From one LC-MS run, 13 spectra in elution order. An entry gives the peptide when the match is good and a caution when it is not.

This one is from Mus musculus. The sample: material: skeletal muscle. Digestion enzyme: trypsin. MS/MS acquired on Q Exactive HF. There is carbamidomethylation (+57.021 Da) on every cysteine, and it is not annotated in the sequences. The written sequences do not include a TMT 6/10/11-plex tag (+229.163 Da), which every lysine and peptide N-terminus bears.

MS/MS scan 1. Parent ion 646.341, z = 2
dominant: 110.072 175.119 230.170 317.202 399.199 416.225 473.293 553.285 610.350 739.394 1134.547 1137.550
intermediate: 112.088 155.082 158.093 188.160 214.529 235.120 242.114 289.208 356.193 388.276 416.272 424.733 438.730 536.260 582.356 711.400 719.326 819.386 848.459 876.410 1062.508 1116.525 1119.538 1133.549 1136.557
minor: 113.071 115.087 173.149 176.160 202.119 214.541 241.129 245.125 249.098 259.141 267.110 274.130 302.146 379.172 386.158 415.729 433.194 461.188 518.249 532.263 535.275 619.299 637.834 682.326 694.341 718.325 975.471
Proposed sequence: SVGHEHPGSR
Match confidence: confident
Modified residues: only the fixed ones
Formula: C51[13C]4H87N18[15N]O17
Backbone bonds with an ion: 7 of 9
Protein match: Myeloid leukemia factor 1 (Mlf1, Q9QWV4)
Peak labels:
110.07: imm(H)
112.09: imm(R-NH3)
155.08: internal PG
158.09: y1-NH3
175.12: y1
230.17: tag ion
235.12: internal HP
242.11: internal PGS
245.13: y2-NH3
249.10: internal HE-H2O
267.11: internal HE
289.21: a1
302.15: y3-NH3
317.20: b1
379.17: internal HPGS
388.28: a2
399.20: y4-NH3
416.23: y4
416.27: b2
438.73: b6^2
461.19: internal GHEH
473.29: b3
535.28: y5-H2O
536.26: y5-NH3
553.29: y5
582.36: a4
610.35: b4
682.33: y6
711.40: a5
739.39: b5
819.39: y7
876.41: y8
975.47: y9

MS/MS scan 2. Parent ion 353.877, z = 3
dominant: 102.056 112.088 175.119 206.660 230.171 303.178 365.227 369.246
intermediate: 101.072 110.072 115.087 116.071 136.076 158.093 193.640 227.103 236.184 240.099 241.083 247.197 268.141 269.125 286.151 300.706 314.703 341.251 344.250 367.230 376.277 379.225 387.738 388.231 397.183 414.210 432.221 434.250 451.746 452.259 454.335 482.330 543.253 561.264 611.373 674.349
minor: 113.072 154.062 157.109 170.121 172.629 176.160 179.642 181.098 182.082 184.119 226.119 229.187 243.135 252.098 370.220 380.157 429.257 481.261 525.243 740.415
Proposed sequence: RLEAGER
Match confidence: confident
Modified residues: only the fixed ones
Formula: C41[13C]4H79N14[15N]O14
Backbone bonds with an ion: 5 of 6
Protein match: F-box/WD repeat-containing protein 8 (Fbxw8, Q8BIA4)
Peak labels:
102.06: imm(E)
112.09: imm(R-NH3)
157.11: y1-H2O
158.09: y1-NH3
175.12: y1
181.10: y3^2
193.64: b1^2
230.17: tag ion
286.15: y2-H2O
314.70: b3^2
370.22: b5-NH3^2
414.21: y4-H2O
432.22: y4
434.25: b6-H2O^2
482.33: b2-NH3
543.25: y5-H2O
561.26: y5
611.37: b3-NH3
674.35: y6

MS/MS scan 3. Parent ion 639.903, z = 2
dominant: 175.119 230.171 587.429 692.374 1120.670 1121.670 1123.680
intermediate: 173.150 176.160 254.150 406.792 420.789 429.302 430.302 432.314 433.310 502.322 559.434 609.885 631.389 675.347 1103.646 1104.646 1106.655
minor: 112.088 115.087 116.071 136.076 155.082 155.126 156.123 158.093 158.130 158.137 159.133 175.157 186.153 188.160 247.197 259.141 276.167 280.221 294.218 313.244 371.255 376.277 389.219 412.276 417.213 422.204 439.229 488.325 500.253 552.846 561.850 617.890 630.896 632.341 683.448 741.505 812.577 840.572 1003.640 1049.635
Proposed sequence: KPGVYTR
Match confidence: confident
Modified residues: only the fixed ones
Formula: C53[13C]8H101N13[15N]2O14
Backbone bonds with an ion: 5 of 6
Peak labels:
112.09: imm(R-NH3)
136.08: imm(Y)
158.09: y1-NH3
175.12: y1
230.17: tag ion
254.15: internal PGV
259.14: y2-NH3
276.17: y2
412.28: b4-NH3^2
417.21: internal PGVY
420.79: b4^2
422.20: y3-NH3
439.23: y3
502.32: b5^2
552.85: b6^2
559.43: a1
587.43: b1
630.90: precursor-H2O^2
631.39: precursor-NH3^2
675.35: y6-NH3
692.37: y6
741.51: b3
812.58: a4
840.57: b4
1003.64: b5

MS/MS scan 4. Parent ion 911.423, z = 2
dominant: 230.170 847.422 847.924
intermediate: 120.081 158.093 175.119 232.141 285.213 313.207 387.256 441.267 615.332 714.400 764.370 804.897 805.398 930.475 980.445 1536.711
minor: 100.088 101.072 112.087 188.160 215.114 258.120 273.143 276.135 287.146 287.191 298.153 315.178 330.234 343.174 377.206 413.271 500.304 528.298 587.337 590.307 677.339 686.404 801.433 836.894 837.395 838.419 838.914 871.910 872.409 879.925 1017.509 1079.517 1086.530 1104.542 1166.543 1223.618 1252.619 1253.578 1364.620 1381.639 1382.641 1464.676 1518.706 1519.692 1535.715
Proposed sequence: M(ox)QSSVSESSFQM(ox)GR
Match confidence: tentative
Peak labels:
101.07: imm(Q)
112.09: imm(R-NH3)
120.08: imm(F)
158.09: y1-NH3
175.12: y1
215.11: y2-NH3
230.17: tag ion
232.14: y2
315.18: y3-CH4SO
377.21: b1
441.27: b2-CH4SO
528.30: b3-CH4SO
590.31: y5-CH4SO
615.33: b4-CH4SO
677.34: y6-CH4SO
714.40: b5-CH4SO
764.37: y7-CH4SO
801.43: b6-CH4SO
847.42: b6-H2O
930.48: b7-CH4SO
980.45: y9-CH4SO
1017.51: b8-CH4SO
1079.52: y10-CH4SO
1104.54: b9-CH4SO
1166.54: y11-CH4SO
1253.58: y12-CH4SO
1381.64: y13-CH4SO
1382.64: y13-CH4SO+i

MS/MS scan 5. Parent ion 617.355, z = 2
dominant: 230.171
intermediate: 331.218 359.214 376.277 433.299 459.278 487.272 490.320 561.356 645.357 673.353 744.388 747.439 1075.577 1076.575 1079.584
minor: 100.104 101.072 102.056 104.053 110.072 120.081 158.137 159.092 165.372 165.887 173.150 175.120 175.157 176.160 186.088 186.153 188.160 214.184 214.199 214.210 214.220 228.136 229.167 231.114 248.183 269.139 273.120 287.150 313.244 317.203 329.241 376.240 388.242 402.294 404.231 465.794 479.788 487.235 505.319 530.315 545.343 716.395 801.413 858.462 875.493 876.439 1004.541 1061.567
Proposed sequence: EQWAGGK
Match confidence: confident
Modified residues: only the fixed ones
Formula: C50[13C]8H90N12[15N]2O15
Backbone bonds with an ion: 6 of 6
Protein match: Steroid receptor RNA activator 1 (Sra1, Q80VJ2)
Peak labels:
101.07: imm(Q)
102.06: imm(E)
159.09: imm(W)
186.09: internal AGG
230.17: tag ion
331.22: a1
359.21: b1
376.28: y1
433.30: y2
459.28: a2
487.27: b2
490.32: y3
561.36: y4
645.36: a3
673.35: b3
716.40: a4
744.39: b4
747.44: y5
801.41: b5
858.46: y6-NH3
875.49: y6

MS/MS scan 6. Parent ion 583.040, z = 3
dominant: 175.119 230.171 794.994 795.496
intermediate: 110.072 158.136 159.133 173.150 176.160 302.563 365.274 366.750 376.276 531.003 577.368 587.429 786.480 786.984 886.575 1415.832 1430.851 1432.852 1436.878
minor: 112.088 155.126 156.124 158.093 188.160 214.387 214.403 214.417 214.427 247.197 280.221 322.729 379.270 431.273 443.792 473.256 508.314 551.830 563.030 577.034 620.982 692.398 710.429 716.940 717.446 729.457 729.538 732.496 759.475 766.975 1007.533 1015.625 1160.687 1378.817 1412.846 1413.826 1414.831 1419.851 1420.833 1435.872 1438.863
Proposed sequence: KGIEESLKR
Match confidence: confident
Modified residues: only the fixed ones
Formula: C69[13C]12H142N17[15N]3O21
Backbone bonds with an ion: 7 of 8
Protein match: Hydroxyacyl-coenzyme A dehydrogenase, mitochondrial (Hadh, Q61425)
Peak labels:
112.09: imm(R-NH3)
158.09: y1-NH3
175.12: y1
230.17: tag ion
322.73: b2^2
366.75: y4^2
379.27: b3^2
431.27: y5^2
443.79: b4^2
508.31: b5^2
551.83: b6^2
577.03: precursor-H2O^3
577.37: precursor-NH3^3
587.43: b1
729.54: a3
732.50: y4
886.58: b4
1015.63: b5
1160.69: y8

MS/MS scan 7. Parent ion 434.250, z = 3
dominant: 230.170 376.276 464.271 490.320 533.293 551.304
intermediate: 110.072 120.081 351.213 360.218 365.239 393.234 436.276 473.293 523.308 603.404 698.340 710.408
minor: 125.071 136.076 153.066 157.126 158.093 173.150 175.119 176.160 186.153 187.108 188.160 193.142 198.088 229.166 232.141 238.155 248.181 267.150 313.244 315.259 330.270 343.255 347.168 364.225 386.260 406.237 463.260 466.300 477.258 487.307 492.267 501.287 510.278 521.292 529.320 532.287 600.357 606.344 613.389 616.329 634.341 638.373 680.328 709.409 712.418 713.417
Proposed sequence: YASM(ox)INK
Match confidence: confident
Modified residues: oxidation on M4
Formula: C52[13C]8H99N11[15N]2O16S
Backbone bonds with an ion: 6 of 6
Protein match: NADH dehydrogenase [ubiquinone] 1 alpha subcomplex subunit 3 (Ndufa3, Q9CQ91)
Peak labels:
136.08: imm(Y)
230.17: tag ion
365.24: a1
376.28: y1
393.23: b1
436.28: a2
464.27: b2
473.29: y2-NH3
490.32: y2
523.31: a3
533.29: b3-H2O
551.30: b3
603.40: y3
634.34: b4-CH4SO
680.33: b4-H2O
698.34: b4

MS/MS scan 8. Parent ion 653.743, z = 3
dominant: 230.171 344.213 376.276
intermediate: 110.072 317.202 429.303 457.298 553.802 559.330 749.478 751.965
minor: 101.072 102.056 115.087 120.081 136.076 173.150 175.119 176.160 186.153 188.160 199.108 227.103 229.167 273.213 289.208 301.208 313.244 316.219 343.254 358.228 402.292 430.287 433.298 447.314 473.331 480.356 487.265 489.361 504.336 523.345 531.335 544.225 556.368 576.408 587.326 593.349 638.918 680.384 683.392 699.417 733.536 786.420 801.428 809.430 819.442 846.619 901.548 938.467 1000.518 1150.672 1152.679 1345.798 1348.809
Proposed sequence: NIPESTEILKK
Match confidence: confident
Modified residues: only the fixed ones
Formula: C80[13C]12H158N17[15N]3O25
Backbone bonds with an ion: 7 of 10
Protein match: Proteasome assembly chaperone 1 (Psmg1, Q9JK23)
Peak labels:
102.06: imm(E)
230.17: tag ion
316.22: a1
344.21: b1
376.28: y1
429.30: a2
457.30: b2
480.36: y4^2
544.23: internal PESTE
638.92: y7^2
683.39: b4
733.54: y2
751.97: y9^2
846.62: y3
1000.52: b7
Probably mixed in: QVVDDTCTLVIPQSR, charge 3, m/z 654.02; its peaks: y1 175.12, y4 487.27, b3 556.37, y6 699.42, b5 786.42

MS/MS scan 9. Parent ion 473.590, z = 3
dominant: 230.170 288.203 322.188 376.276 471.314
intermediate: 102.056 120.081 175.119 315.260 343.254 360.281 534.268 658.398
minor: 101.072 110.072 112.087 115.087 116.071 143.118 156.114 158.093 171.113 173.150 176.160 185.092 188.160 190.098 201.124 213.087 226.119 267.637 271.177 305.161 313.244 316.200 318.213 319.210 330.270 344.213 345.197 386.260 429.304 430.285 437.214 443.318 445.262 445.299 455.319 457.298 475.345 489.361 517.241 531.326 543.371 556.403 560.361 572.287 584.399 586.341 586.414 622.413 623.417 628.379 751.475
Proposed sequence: IQIEGDPDFR
Match confidence: confident
Modified residues: only the fixed ones
Formula: C60[13C]4H100N15[15N]O20
Backbone bonds with an ion: 7 of 9
Protein match: Periostin (Postn, Q62009)
Peak labels:
101.07: imm(Q)
102.06: imm(E)
112.09: imm(R-NH3)
120.08: imm(F)
158.09: y1-NH3
175.12: y1
230.17: tag ion
267.64: y4^2
305.16: y2-NH3
315.26: a1
322.19: y2
343.25: b1
437.21: y3
443.32: a2
471.31: b2
517.24: y4-NH3
534.27: y4
556.40: a3
584.40: b3

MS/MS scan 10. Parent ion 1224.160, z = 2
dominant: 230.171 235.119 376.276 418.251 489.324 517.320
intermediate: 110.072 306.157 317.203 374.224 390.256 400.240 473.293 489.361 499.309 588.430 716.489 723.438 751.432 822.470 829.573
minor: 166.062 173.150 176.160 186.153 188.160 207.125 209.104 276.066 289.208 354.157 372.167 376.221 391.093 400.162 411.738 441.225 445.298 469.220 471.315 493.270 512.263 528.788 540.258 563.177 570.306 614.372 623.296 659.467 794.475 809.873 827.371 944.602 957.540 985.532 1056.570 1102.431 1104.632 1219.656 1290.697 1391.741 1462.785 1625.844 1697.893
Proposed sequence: STVPHAYATADCDLGAVLK
Match confidence: confident
Modified residues: only the fixed ones
Formula: C102[13C]8H177N25[15N]2O33S
Backbone bonds with an ion: 18 of 18
Protein match: Pyruvate dehydrogenase protein X component, mitochondrial (Pdhx, Q8BKZ9)
Peak labels:
110.07: imm(H)
207.13: internal PH-CO
209.10: internal HA
230.17: tag ion
235.12: internal PH
276.07: internal DC
289.21: a1
306.16: internal PHA
317.20: b1
372.17: internal HAY
376.28: y1
390.26: a2
391.09: internal DCD
400.24: b2-H2O
418.25: b2
469.22: internal PHAY
489.32: a3
489.36: y2
499.31: b3-H2O
517.32: b3
540.26: internal PHAYA
570.31: b9-H2O^2
588.43: y3
614.37: b4
659.47: y4
716.49: y5
723.44: a5
751.43: b5
794.48: a6
809.87: b13^2
822.47: b6
829.57: y6
944.60: y7
957.54: a7
985.53: b7
1056.57: b8
1104.63: y8
1219.66: y9
1290.70: y10
1391.74: y11
1462.79: y12
1625.84: y13

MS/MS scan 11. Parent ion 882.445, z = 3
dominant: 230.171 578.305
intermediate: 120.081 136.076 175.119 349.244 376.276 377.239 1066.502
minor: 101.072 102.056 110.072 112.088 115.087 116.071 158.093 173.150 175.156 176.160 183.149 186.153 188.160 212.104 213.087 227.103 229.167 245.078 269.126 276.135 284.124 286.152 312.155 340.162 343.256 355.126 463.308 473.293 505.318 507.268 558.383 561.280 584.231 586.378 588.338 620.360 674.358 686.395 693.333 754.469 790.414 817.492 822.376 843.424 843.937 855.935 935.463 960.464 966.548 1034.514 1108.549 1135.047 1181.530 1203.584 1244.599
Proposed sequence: FPNQEDFKDMIEDAGFQR
Match confidence: confident
Modified residues: only the fixed ones
Formula: C112[13C]8H179N27[15N]2O36S
Backbone bonds with an ion: 11 of 17
Protein match: 2-methoxy-6-polyprenyl-1,4-benzoquinol methylase, mitochondrial (Coq5, Q9CXI0)
Peak labels:
101.07: imm(Q)
102.06: imm(E)
112.09: imm(R-NH3)
120.08: imm(F)
158.09: y1-NH3
175.12: y1
212.10: internal PN
230.17: tag ion
245.08: internal ED
276.14: internal FQ
286.15: y2-NH3
340.16: internal PNQ
349.24: a1
377.24: b1
473.29: internal KD
507.27: y4
561.28: y5-NH3
578.31: y5
584.23: internal PNQED
588.34: b3
620.36: internal DFK
693.33: y6
790.41: b9^2
822.38: y7
843.42: y12^2
855.94: b10^2
935.46: y8
960.46: b6
1034.51: b13^2
1066.50: y9
1135.05: y17^2
1181.53: y10

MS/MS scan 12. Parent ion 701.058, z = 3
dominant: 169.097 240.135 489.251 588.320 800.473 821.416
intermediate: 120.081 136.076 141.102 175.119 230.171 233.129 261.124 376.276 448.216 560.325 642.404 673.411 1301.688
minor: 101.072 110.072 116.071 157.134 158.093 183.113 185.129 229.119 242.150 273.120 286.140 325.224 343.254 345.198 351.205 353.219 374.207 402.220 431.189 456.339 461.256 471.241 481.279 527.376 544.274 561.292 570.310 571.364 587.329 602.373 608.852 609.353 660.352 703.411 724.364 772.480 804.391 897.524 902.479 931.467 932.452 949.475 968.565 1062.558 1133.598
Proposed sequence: DGSVLVPAALQPYLGTDR
Match confidence: confident
Modified residues: only the fixed ones
Formula: C91[13C]4H154N23[15N]O29
Backbone bonds with an ion: 13 of 17
Protein match: Serine--tRNA ligase, mitochondrial (Sars2, Q9JJL8)
Peak labels:
101.07: imm(Q)
136.08: imm(Y)
141.10: internal PA-CO
157.13: internal AL-CO
158.09: y1-NH3
169.10: internal PA
175.12: y1
185.13: internal AL
230.17: tag ion
233.13: internal PY-CO
240.14: internal PAA
242.15: internal LQ
261.12: internal PY
273.12: y2-NH3
345.20: b1
353.22: internal PAAL
374.21: internal PYL
402.22: b2
431.19: y4-NH3
448.22: y4
461.26: a3
471.24: b3-H2O
481.28: internal PAALQ
489.25: b3
544.27: y5-NH3
560.33: a4
570.31: b4-H2O
588.32: b4
724.36: y6
772.48: a6
800.47: b6
804.39: y7-NH3
821.42: y7
897.52: b7
931.47: y8-H2O
932.45: y8-NH3
949.48: y8
968.57: b8
1062.56: y9
1133.60: y10
1301.69: y12

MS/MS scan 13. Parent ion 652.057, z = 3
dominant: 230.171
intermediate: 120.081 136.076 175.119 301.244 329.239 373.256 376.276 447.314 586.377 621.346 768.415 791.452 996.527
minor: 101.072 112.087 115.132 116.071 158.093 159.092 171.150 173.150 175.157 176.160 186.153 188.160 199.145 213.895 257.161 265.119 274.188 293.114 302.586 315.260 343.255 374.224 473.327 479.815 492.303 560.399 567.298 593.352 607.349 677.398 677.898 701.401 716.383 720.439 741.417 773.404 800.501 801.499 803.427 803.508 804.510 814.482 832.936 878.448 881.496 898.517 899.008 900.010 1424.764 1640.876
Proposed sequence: VYEFLDKLDVVR
Match confidence: confident
Modified residues: only the fixed ones
Formula: C86[13C]8H150N18[15N]2O24
Backbone bonds with an ion: 10 of 11
Protein match: 26S proteasome non-ATPase regulatory subunit 3 (Psmd3, P14685)
Peak labels:
112.09: imm(R-NH3)
120.08: imm(F)
136.08: imm(Y)
158.09: y1-NH3
171.15: internal VV-CO
175.12: y1
199.15: internal VV
230.17: tag ion
257.16: y2-NH3
265.12: internal YE-CO
274.19: y2
293.11: internal YE
301.24: a1
329.24: b1
373.26: y3
479.82: y6^2
492.30: b2
586.38: internal LDK
593.35: a3
621.35: b3
677.40: b7^2
701.40: internal DKLD
768.42: b4
791.45: b9^2
881.50: b5
996.53: b6